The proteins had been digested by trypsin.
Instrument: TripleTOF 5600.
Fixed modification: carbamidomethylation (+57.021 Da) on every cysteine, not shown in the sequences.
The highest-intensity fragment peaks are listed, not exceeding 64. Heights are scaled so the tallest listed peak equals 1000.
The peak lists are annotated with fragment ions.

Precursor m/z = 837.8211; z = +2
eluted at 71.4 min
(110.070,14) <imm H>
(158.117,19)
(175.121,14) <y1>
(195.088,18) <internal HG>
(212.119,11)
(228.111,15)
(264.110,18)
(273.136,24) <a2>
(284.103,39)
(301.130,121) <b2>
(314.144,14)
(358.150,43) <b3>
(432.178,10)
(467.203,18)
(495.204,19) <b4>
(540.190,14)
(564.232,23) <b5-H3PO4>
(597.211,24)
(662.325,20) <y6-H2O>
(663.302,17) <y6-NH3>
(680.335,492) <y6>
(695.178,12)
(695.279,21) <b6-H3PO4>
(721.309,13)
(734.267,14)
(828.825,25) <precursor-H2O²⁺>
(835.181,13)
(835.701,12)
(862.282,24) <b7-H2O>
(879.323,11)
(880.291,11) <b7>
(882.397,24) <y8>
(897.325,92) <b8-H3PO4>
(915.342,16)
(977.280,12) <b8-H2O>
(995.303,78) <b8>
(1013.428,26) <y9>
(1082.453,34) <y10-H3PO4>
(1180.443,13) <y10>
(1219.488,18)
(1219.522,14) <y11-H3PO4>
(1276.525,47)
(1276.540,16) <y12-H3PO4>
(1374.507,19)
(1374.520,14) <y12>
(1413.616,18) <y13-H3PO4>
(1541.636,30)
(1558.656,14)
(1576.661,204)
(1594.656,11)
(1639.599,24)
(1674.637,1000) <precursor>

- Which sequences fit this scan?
  - YHGHS(+79.97)MSDPGSTYR	confident